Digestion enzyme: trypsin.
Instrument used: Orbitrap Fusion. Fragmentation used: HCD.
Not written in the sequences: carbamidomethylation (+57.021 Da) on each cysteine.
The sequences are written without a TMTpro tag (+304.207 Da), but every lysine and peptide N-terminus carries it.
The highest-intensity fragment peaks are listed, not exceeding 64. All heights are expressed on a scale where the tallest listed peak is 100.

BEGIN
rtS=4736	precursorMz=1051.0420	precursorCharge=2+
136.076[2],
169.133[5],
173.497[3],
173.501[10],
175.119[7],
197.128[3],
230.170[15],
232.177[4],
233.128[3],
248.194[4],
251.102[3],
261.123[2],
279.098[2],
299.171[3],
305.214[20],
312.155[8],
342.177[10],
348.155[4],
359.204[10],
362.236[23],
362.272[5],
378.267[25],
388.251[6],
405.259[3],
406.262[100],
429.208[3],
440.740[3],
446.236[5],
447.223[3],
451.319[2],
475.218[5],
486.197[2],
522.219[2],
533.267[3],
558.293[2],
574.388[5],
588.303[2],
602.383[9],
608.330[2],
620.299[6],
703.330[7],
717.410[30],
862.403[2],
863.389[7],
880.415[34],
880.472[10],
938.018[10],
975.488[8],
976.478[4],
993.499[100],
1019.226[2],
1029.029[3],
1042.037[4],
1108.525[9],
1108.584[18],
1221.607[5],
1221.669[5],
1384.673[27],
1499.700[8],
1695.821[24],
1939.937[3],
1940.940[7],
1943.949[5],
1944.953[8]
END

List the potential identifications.
TPVDYIDLPYSSSPSR, probability 99%

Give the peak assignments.
Imm-Y = 136.08, int(PV-CO) = 169.13, y_1 = 175.12, int(PV) = 197.13, int(PY-CO) = 233.13, int(YS) = 251.10, int(PY) = 261.12, int(DY) = 279.10, cleaved tag = 305.21, int(PVD) = 312.16, y_3-NH3 = 342.18, int(PYS) = 348.16, y_3 = 359.20, a_1 = 378.27, b_1 = 406.26, y_4-NH3 = 429.21, y_4 = 446.24, int(PVDY) = 475.22, int(PYSSS) = 522.22, y_5 = 533.27, a_3 = 574.39, int(PVDYI) = 588.30, b_3 = 602.38, y_6 = 620.30, int(PVDYID) = 703.33, b_4 = 717.41, y_8-H2O = 862.40, y_8-NH3 = 863.39, y_8 = 880.42, b_5 = 880.47, y_9-H2O = 975.49, y_9-NH3 = 976.48, y_9 = 993.50, p-H2O++ = 1042.04, y_10 = 1108.53, b_7 = 1108.58, y_11 = 1221.61, b_8 = 1221.67, y_12 = 1384.67, y_13 = 1499.70, y_15 = 1695.82